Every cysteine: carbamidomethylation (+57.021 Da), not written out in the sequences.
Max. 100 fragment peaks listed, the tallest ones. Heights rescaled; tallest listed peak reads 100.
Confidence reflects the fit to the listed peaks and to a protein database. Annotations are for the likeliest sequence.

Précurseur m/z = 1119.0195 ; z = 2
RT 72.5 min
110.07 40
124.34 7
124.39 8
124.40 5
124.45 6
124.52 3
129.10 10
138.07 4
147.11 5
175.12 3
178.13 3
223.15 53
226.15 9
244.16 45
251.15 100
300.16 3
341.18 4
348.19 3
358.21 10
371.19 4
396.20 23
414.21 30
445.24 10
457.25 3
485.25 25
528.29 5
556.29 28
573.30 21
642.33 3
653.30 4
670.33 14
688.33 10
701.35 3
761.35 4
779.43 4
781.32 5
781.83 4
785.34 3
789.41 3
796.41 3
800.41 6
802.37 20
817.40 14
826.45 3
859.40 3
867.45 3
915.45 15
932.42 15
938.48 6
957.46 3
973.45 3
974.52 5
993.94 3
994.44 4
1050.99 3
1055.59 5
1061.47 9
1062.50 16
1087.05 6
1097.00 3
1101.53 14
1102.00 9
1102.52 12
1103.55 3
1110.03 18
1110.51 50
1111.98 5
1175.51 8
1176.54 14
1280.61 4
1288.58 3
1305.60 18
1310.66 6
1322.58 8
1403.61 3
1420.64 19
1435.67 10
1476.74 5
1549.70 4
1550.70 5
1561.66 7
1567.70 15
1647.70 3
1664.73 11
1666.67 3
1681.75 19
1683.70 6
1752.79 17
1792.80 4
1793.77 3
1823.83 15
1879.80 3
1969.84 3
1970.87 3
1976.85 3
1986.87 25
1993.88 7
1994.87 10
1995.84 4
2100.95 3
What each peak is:
251.15 → b2
223.15 → a2
1110.51 → parent-17^2
244.16 → y2
110.07 → immonium H
414.21 → b3
556.29 → b5
1986.87 → y17
485.25 → b4
396.20 → b3-18
573.30 → y5
802.37 → y7
1681.75 → y14
1420.64 → y12
1305.60 → y11
1752.79 → y15
932.42 → b8
1823.83 → y16
915.45 → y8
1567.70 → y13
817.40 → b7
670.33 → b6
1664.73 → b14
688.33 → y6
358.21 → y3
1994.87 → b17+i
445.24 → y4
1435.67 → b12
129.10 → y1-18
1061.47 → b9
226.15 → y2-18
1322.58 → b11
1175.51 → b10
1993.88 → b17
147.11 → y1
1550.70 → b13+i
528.29 → a5
1549.70 → b13
994.44 → y17^2+i
653.30 → y11^2
1792.80 → b15
341.18 → y3-17
1976.85 → b17-17
1969.84 → y17-17
1288.58 → y11-17
348.19 → internal LYA
1647.70 → b14-17
642.33 → a6
1403.61 → y12-17
785.34 → y7-17
993.94 → y17^2
1879.80 → b16
Matches:
  HLYAANFDENFLNDQSNPK, near certain
Molecular formula: C99H141N27O33
Monoisotopic mass: 2236.0185 Da
Precursor error: +2.7 ppm
Explained intensity: 75%
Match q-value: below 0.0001
Measured neutral mass: 2236.024 Da
Residues the ladder does not order: H1-L2

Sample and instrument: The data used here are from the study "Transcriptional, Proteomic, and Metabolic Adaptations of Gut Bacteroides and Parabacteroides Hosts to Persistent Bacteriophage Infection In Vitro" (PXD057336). Enzyme used for proteolysis: trypsin. Tandem mass spectra were obtained on Orbitrap Exploris 480 by means of HCD fragmentation.